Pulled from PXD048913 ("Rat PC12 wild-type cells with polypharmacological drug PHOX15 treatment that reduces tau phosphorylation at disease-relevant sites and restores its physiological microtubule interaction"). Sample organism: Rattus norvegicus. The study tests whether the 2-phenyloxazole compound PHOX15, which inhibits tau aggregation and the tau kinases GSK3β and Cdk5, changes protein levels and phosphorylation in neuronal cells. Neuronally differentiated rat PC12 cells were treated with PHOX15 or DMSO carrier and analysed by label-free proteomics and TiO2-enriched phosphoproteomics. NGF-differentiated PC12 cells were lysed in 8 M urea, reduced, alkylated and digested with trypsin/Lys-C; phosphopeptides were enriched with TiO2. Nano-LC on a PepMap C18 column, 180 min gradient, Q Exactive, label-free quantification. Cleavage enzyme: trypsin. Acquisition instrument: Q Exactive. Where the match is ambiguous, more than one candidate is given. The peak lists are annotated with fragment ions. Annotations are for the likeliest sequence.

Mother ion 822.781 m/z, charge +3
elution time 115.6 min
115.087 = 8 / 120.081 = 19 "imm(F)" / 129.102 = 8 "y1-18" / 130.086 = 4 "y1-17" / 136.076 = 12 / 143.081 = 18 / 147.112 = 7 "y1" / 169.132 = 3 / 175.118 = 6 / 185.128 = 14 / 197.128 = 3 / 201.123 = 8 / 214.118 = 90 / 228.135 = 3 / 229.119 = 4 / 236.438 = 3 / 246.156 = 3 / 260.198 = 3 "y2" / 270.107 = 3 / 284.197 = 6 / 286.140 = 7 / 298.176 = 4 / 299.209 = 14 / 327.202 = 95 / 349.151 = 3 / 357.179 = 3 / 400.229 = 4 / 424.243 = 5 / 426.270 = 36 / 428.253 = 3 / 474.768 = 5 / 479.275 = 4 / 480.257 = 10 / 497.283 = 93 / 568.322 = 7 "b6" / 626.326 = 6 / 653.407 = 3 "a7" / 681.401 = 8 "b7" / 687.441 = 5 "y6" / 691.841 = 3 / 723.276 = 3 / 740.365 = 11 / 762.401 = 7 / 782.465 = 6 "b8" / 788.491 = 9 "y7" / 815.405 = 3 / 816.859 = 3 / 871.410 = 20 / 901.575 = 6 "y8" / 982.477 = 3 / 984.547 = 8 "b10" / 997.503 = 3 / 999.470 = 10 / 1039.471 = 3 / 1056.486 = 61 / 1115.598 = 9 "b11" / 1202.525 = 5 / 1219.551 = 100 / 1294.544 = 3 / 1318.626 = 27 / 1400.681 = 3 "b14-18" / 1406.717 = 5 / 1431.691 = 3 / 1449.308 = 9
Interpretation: RGPTGVITTTMTDSFLTSQVLLK (confidence 0.90)
PTMs: none | Chemical formula: C108H184N28O35S | Theoretical neutral mass: 2465.3200 Da | Share of listed intensity explained: 12% | From protein: NADPH:adrenodoxin oxidoreductase, mitochondrial (Fdxr, P56522) | Taxon: Rattus norvegicus | Order not fixed by the main ion series: R1-V6, T12-F15, S18-L21